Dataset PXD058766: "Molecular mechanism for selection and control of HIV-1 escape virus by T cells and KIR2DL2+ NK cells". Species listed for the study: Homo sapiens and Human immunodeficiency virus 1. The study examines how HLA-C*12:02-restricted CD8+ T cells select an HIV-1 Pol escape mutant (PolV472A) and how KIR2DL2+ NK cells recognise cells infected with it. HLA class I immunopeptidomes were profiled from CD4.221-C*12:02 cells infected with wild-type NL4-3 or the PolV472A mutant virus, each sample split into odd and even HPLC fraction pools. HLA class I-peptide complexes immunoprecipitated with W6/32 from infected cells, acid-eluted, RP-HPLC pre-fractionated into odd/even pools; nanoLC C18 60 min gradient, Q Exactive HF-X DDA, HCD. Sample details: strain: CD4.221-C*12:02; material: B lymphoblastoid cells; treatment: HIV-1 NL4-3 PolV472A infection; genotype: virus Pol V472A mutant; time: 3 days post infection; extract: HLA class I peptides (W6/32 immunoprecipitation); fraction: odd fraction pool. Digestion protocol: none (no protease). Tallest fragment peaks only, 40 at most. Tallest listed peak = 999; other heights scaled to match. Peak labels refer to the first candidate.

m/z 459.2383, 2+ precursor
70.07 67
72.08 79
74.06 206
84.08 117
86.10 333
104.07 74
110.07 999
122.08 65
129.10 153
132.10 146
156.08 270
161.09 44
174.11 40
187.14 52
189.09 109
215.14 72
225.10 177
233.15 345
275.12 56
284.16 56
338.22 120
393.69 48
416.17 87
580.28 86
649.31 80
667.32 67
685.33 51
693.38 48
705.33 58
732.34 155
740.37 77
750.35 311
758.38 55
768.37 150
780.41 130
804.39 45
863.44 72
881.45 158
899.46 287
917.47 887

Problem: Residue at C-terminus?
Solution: L/I, leucine or isoleucine.

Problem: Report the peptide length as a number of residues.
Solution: It has 9 residues.

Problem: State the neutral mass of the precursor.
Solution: Multiplying (m/z − 1.00728) by 2 gives a neutral mass of 916.462 Da.

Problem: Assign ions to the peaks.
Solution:
| m/z | ion |
|---|---|
| 74.06 | imm(T) |
| 84.08 | imm(K-NH3) |
| 86.10 | imm(L/I) |
| 110.07 | imm(H) |
| 132.10 | y1 |
| 161.09 | internal-TS-CO |
| 189.09 | internal-TS |
| 215.14 | y2-H2O |
| 225.10 | b2 |
| 233.15 | y2 |
| 393.69 | b8++ |
| 580.28 | b6-H2O |
| 667.32 | b7-H2O |
| 685.33 | b7 |
| 693.38 | y7 |
| 768.37 | b8-H2O |
| 780.41 | y8 |
| 917.47 | p |

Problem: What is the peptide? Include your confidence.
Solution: HSKSGTSTL, high, 99%